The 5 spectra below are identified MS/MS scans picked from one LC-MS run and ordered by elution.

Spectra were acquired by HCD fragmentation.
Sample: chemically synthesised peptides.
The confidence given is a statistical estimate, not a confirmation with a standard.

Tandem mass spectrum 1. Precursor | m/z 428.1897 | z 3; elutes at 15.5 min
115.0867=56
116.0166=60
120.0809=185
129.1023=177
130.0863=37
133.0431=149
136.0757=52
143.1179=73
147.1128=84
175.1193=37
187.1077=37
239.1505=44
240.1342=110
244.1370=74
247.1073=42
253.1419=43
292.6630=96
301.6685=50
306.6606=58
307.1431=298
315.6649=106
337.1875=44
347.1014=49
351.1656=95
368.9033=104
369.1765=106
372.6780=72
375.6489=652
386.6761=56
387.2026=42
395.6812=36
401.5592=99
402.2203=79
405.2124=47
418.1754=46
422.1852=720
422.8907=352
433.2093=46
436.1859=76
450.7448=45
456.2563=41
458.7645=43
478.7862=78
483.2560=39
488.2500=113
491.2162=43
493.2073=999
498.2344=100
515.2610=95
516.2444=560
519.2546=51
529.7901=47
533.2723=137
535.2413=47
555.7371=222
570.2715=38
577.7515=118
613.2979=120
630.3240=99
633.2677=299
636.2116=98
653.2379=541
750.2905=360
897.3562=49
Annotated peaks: b2-18^2 (120.0809), y1-18 (129.1023), y1-17 (130.0863), imm C(cam) (133.0431), y1 (147.1128), b2-18 (239.1505), b2-17 (240.1342), y4^2 (247.1073), b5-18^2 (306.6606), y2 (307.1431), b5^2 (315.6649), int(C(+57.02)GE) (347.1014), b3-17 (369.1765), y6^2 (375.6489), b6-18^2 (386.6761), int(KEF-18) (387.2026), b6^2 (395.6812), int(KEF) (405.2124), y3-18 (418.1754), precursor-18^3 (422.1852), y3 (436.1859), y4 (493.2073), b4-18 (515.2610), b4-17 (516.2444), b4 (533.2723), y9^2 (577.7515), b5-17 (613.2979), b5 (630.3240), y5-17 (636.2116), y5 (653.2379), y6 (750.2905), y7 (897.3562)
Likeliest peptide: QKEFPC(+57.02)GEC(+57.02)K
Chance of being right: 99%

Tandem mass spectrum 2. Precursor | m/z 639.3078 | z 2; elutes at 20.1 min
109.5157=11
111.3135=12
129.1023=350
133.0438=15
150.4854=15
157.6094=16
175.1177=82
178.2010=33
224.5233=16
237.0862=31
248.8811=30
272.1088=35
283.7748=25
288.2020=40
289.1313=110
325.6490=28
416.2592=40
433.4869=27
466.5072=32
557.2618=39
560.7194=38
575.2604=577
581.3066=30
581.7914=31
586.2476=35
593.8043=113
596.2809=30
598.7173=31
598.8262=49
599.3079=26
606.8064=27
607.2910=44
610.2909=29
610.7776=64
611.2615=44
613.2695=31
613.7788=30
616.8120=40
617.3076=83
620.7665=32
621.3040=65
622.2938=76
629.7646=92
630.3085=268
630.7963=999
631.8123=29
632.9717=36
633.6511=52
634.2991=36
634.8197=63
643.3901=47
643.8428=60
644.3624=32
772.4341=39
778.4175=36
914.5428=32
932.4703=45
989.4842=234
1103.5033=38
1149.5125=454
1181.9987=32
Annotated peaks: imm C(cam) (133.0438), y1 (175.1177), b2-17 (272.1088), y2 (288.2020), b2 (289.1313), y3 (416.2592), y9^2 (575.2604), precursor-18^2 (630.3085), precursor-17^2 (630.7963), y5 (643.3901), y6 (772.4341), y7 (932.4703), y8 (989.4842), b9 (1103.5033), y9 (1149.5125)
Likeliest peptide: KC(+57.02)GC(+57.02)ENLQLR
Chance of being right: 99%

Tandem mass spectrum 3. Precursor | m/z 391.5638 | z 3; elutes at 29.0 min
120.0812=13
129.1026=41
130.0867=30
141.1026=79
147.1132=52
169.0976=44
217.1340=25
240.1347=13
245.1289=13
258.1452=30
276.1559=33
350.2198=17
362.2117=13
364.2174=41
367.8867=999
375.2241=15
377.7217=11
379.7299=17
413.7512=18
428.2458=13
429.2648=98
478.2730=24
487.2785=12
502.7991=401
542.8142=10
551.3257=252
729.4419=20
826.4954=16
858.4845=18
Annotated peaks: imm F (120.0812), y1-18 (129.1026), y1-17 (130.0867), a2 (141.1026), y1 (147.1132), b2 (169.0976), int(PF-28) (217.1340), int(PF) (245.1289), y2-18 (258.1452), y2 (276.1559), y9^3 (367.8867), y3 (375.2241), y6^2 (379.7299), y7^2 (429.2648), y8^2 (502.7991), y9-17^2 (542.8142), y9^2 (551.3257)
Likeliest peptide: APFVRNLVEK
Chance of being right: 99%

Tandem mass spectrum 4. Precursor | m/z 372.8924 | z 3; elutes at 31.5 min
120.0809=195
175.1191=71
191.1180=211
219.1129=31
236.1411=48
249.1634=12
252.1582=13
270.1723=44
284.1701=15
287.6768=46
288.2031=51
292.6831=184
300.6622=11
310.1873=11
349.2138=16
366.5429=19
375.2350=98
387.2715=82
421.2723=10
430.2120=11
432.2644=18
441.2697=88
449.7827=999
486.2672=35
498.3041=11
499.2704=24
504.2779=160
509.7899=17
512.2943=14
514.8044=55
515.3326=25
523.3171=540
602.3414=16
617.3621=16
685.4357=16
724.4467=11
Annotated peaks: imm F (120.0809), y1 (175.1191), a2 (191.1180), b2 (219.1129), y2 (288.2031), y9^3 (349.2138), y3 (387.2715), y7^2 (421.2723), y8-17^2 (441.2697), y8^2 (449.7827), y4-17 (498.3041), y9-17^2 (514.8044), y4 (515.3326), y9^2 (523.3171), b6 (602.3414), y6 (685.4357)
Likeliest peptide: AFGRGLQVLR
Chance of being right: 99%

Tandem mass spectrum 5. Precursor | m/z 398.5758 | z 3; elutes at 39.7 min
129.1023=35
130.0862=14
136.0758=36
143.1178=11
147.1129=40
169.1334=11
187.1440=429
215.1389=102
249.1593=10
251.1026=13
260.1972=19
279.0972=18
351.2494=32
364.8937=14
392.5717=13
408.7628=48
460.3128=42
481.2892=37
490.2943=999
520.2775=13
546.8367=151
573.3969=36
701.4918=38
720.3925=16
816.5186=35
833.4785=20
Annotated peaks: y1-18 (129.1023), y1-17 (130.0862), imm Y (136.0758), y1 (147.1129), y3^2 (187.1440), b2 (215.1389), int(YD-28) (251.1026), y2 (260.1972), int(YD) (279.0972), y6^2 (351.2494), y9^3 (364.8937), precursor-18^3 (392.5717), y7^2 (408.7628), y4 (460.3128), y8-18^2 (481.2892), y8^2 (490.2943), int(LYDK) (520.2775), y9^2 (546.8367), y5 (573.3969), y6 (701.4918), y7 (816.5186)
Likeliest peptide: TLYDKLSILK
Chance of being right: 99%